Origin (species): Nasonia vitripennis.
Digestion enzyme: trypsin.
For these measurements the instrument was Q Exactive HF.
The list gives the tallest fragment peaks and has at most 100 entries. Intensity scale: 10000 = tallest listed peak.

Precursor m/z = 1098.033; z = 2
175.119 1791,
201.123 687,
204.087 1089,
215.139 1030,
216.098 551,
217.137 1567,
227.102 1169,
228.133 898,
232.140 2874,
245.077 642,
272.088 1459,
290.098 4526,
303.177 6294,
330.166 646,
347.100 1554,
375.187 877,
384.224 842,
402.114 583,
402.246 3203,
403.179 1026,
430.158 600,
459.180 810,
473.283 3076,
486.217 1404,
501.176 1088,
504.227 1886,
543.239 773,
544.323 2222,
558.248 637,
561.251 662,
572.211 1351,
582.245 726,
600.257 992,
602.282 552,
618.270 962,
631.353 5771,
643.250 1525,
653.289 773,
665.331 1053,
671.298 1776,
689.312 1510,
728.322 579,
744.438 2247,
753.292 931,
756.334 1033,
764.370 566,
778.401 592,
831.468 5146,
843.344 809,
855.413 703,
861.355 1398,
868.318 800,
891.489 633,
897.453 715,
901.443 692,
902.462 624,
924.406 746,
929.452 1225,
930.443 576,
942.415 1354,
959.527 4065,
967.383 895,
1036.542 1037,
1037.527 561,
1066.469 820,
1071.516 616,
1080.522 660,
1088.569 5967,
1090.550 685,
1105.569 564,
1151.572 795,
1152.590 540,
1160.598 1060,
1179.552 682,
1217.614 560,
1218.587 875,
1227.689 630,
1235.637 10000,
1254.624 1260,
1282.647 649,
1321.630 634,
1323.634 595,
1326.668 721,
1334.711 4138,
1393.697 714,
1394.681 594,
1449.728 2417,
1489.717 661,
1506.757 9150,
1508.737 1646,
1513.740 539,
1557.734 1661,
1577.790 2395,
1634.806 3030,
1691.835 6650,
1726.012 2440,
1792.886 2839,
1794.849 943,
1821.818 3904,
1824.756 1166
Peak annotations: y_1 (175.119), y_2 (232.140), y_3 (303.177), y_4 (402.246), y_5 (473.283), y_6 (544.323), y_7 (631.353), y_8 (744.438), y_9 (831.468), y_10 (959.527), y_11 (1088.569), y_12 (1235.637), y_13 (1334.711), y_14 (1449.728), y_15 (1506.757), y_16 (1577.790), y_17 (1634.806), y_18 (1691.835), y_19 (1792.886), b_3 (290.098), b_4 (403.179), b_5 (504.227), b_6 (561.251), b_7 (618.270), b_8 (689.312), b_10 (861.355), y_15-NH3 (1489.717), b_3-H2O (272.088), b_5-H2O (486.217), b_6-H2O (543.239), b_7-H2O (600.257), b_8-H2O (671.298), b_9-H2O (728.322), b_10-H2O (843.344), b_11-H2O (942.415), a_4 (375.187), int. SL (201.123), int. LT (215.139), int. QS (216.098), int. VAG (228.133), int. DLT (330.166)
Rank 1: SSDLTGGAGDVFEQSLSAAVAGR
Assignment confidence: very strong, 99%
Molecular formula: C91H147N27O36 | Share of listed intensity explained: 67% | Source protein: Coatomer subunit beta (100114081, A0A7M7GBU4) | Species: Nasonia vitripennis | Observed mass: 2194.051 Da